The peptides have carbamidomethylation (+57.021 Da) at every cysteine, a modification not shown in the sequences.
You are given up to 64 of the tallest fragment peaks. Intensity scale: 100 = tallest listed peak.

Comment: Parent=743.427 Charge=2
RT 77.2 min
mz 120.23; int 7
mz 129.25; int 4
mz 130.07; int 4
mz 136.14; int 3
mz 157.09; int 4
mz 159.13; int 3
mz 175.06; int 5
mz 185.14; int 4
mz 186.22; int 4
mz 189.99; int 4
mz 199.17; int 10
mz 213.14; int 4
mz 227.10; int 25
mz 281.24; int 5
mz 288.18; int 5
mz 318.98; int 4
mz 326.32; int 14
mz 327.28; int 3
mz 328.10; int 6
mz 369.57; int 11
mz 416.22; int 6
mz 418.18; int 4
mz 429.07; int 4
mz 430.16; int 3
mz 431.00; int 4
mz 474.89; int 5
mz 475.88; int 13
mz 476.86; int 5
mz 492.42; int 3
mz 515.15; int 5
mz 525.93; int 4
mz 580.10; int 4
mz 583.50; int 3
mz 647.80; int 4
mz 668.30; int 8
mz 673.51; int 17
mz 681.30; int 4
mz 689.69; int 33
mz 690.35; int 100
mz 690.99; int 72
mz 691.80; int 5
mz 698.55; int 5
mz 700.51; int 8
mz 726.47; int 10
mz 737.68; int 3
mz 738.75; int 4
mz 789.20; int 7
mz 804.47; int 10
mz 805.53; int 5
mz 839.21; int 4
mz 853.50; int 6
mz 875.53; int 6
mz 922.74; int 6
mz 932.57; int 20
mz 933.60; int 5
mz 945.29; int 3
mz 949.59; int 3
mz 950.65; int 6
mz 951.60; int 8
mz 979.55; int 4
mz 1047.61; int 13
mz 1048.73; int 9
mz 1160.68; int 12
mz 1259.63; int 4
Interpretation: ILVLDGAMGTVIQR (prob. 0.99)
Modifications: none | Cleavages seen: 9 of 13 | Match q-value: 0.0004 | Precursor neutral mass: 1484.839 Da
Interpreted peaks:
157.09,y1-H2O
175.06,y1
199.17,a2
227.10,b2
326.32,b3
416.22,y3
583.50,a6
673.51,y6
804.47,y7
805.53,y7 13C
875.53,y8
932.57,y9
933.60,y9 13C
1047.61,y10
1048.73,y10 13C
1160.68,y11

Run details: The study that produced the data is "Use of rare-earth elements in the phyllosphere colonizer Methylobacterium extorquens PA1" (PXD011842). This sample is of Methylorubrum extorquens PA1 origin. Sample details: strain: PA1; material: bacterial cells. Proteins were cut into peptides with trypsin. Peptides were fragmented with HCD and the spectra were recorded on Orbitrap Fusion. Fragments were measured at unit resolution, so match them within 0.5 m/z.